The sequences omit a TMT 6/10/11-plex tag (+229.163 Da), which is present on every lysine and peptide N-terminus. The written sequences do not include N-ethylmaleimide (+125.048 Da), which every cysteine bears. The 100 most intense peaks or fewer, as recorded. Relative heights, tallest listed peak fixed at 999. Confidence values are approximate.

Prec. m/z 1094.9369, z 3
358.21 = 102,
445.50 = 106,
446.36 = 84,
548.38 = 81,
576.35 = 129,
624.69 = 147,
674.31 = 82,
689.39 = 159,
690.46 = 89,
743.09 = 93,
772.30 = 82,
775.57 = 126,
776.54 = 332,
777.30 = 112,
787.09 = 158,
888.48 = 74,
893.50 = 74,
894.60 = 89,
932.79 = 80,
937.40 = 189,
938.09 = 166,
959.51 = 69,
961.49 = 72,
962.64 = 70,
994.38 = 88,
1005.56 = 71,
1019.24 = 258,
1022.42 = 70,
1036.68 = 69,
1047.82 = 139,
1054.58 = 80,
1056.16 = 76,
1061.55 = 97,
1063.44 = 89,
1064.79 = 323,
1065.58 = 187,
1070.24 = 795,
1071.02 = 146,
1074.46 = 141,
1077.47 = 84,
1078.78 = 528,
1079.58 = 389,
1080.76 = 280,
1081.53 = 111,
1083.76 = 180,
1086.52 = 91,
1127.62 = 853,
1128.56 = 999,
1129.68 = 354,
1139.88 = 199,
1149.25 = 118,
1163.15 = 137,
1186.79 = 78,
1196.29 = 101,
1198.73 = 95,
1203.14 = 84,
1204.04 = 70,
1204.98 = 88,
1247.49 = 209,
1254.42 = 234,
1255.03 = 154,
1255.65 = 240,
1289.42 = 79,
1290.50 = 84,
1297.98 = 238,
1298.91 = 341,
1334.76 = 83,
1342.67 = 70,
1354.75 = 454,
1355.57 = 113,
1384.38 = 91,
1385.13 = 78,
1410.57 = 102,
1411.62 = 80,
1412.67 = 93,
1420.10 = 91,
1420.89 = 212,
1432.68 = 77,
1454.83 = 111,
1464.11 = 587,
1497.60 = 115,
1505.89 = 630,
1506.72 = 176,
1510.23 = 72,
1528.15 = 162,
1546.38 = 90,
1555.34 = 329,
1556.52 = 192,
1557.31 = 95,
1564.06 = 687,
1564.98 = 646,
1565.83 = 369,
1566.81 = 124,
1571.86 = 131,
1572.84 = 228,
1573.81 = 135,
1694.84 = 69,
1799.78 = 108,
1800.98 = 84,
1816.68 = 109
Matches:
- QSMLSTQNQYSTLSKPAALTGTLEVR, 99%
Theoretical neutral mass: 3281.7695 Da
Error: +5.9 ppm
Bond coverage: 17 of 25
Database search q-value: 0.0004
Order not fixed by the main ion series: T6-Q7, N8-Q9, T12-L13, P16-A17, G21-T22, L23-R26
Peak annotations: b1+ at 358.21 | a3+ at 548.38 | b3+ at 576.35 | y6+ at 674.31 | b4+ at 689.39 | b4+ isotope at 690.46 | y12++ at 743.09 | y7+ at 775.57 | b5+ at 776.54 | y8+ at 888.48 | y15++ at 893.50 | y16++ at 937.40 | y9+ at 959.51 | b7+ at 1005.56 | b15++ at 1078.78 | y11+ at 1127.62 | y19++ at 1139.88 | b9+ at 1247.49 | y21++ at 1254.42 | b19++ at 1255.03 | y22++ at 1297.98 | b22++ at 1384.38 | b10+ at 1410.57 | b10+ isotope at 1411.62 | y24++ at 1420.10 | b11+ at 1497.60 | y13+ at 1571.86 | b13-NH3+ at 1694.84

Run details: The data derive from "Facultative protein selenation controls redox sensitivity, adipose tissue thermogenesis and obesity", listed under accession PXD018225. The sample analysed here came from Mus musculus. Digestion of the proteins employed trypsin. MS instrument: LTQ Orbitrap Velos | fragmentation: CID. Expect fragment mass errors of up to 0.5 m/z.